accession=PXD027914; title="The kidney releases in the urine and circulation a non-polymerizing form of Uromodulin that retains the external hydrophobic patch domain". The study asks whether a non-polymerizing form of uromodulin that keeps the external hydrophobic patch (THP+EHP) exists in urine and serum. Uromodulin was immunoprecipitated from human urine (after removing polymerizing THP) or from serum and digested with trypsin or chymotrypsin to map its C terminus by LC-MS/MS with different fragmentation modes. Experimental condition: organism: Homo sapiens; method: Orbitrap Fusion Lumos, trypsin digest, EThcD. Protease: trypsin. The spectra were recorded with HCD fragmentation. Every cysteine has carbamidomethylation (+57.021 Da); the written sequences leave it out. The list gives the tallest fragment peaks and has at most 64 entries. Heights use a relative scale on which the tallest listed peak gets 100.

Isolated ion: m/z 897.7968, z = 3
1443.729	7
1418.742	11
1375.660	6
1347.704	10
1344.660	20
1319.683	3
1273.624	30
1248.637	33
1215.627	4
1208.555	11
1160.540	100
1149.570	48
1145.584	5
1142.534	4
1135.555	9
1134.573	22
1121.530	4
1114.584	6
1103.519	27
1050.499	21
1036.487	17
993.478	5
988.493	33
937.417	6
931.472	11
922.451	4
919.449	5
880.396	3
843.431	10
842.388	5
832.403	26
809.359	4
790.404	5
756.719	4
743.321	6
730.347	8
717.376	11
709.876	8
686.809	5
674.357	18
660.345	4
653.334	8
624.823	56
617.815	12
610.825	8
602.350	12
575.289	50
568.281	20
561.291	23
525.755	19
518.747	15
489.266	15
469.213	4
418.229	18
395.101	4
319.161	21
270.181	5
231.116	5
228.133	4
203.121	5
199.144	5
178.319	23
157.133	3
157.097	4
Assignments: 319.161: y3 +GDK, 418.229: y4 +V, 489.266: y5 +A, 602.350: y6 +L, 717.376: y7 +D, 832.403: y8 +D, 931.472: y9 +V, 988.493: y10 +G, 1103.519: y11 +D, 1160.540: y12 +G, 1273.624: y13 +L, 1344.660: y14 +A, 1443.729: y15 +V, 922.451: b9, 993.478: b10 +A, 1050.499: b11 +G, 525.755: b11^2+, 1149.570: b12 +V, 575.289: b12^2+, 1248.637: b13 +V, 624.823: b13^2+, 1347.704: b14 +V, 674.357: b14^2+, 1418.742: b15 +A, 709.876: b15^2+, 1215.627: b26^2+, 1142.534: y12-H2O, 843.431: b18-H2O^2+, 270.181: a3, 157.097: internal GV, 199.144: internal VV, 228.133: internal GLG
Rank 1: LPSGLGHEMAGVVVALGDGVDDLAVGDK - confident, 99%
Explained intensity: 71%; Bond coverage: 18 of 27; Residues the ladder does not order: L1-M9, D27-K28